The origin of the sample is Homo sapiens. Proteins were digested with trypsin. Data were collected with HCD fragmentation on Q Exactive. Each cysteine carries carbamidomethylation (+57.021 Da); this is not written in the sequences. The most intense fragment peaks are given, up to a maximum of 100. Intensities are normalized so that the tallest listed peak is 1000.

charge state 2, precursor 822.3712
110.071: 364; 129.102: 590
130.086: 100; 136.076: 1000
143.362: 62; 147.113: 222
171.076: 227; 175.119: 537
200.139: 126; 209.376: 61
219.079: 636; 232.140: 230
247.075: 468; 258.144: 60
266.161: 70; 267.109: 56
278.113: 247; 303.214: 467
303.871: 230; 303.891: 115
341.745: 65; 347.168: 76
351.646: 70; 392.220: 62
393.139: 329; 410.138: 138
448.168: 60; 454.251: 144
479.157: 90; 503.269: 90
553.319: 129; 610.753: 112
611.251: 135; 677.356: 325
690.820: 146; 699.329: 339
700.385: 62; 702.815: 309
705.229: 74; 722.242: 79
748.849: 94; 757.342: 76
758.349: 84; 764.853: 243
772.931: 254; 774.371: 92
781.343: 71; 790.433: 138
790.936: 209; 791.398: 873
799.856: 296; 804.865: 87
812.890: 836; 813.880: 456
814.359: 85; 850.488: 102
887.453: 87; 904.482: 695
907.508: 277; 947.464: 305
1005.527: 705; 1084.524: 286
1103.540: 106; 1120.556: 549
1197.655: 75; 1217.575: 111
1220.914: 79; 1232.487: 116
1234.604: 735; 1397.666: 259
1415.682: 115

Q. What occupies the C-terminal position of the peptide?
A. That is arginine (R).

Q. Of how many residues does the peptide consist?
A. Its length is 14 residues.

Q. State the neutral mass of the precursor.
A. Using (m/z − 1.00728) × 2, the mass is 1642.728 Da.

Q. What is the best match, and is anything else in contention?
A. DMYNDTLNGSTEKR (99%)

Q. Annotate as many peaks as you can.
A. 175.119 [y_1], 303.214 [y_2], 677.356 [y_6], 791.398 [y_7], 904.482 [y_8], 1005.527 [y_9], 503.269 [y_9^2+], 1120.556 [y_10], 1234.604 [y_11], 1397.666 [y_12], 699.329 [y_12^2+], 764.853 [y_13^2+], 247.075 [b_2], 410.138 [b_3], 774.371 [y_7-NH3], 887.453 [y_8-NH3], 1103.540 [y_10-NH3], 1217.575 [y_11-NH3], 690.820 [y_12-NH3^2+], 722.242 [b_6-H2O], 219.079 [a_2], 258.144 [int EK], 278.113 [int YN], 393.139 [int YND], 136.076 [immonium Y]

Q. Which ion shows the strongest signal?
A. m/z 136.076 is labelled immonium Y, which refers to the immonium ion of tyrosine.

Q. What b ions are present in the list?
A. b2 and b3.

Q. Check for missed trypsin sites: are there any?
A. Missed sites: 1, after K13.

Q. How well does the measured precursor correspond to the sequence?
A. The theoretical value, m/z 822.3701, yields a relative error of +1.3 ppm.